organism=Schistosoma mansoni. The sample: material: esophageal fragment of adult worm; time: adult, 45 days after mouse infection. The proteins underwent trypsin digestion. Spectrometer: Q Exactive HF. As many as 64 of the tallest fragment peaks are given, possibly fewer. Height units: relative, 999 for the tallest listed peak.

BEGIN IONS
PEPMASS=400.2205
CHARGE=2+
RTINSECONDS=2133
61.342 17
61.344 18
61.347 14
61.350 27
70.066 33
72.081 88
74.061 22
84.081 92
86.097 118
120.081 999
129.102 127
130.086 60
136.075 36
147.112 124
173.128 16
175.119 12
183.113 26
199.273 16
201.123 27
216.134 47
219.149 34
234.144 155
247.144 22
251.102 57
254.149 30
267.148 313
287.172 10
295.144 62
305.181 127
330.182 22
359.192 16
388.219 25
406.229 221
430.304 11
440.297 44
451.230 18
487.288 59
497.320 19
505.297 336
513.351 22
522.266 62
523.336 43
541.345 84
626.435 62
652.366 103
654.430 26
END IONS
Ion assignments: 120.081 is imm. F, 505.297 is y5, 267.148 is a2, 406.229 is y4, 234.144 is y2, 305.181 is y3, 129.102 is y1-H2O, 147.112 is y1, 652.366 is y6, 84.081 is imm. K-NH3, 72.081 is imm. V, 295.144 is b2, 130.086 is y1-NH3, 487.288 is y5-H2O, 216.134 is y2-H2O, 219.149 is int FV-CO, 201.123 is int VT, 183.113 is int VT-H2O, 388.219 is y4-H2O, 74.061 is imm. T, 247.144 is int FV, 173.128 is int VT-CO, 359.192 is int VTAS, 287.172 is y3-H2O
Candidate peptides:
1. FFVTASK, 99%
Calculated mass: 798.4276 Da
Matched intensity: 80%
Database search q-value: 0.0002
Precursor neutral mass: 798.426 Da
Order not fixed by the main ion series: none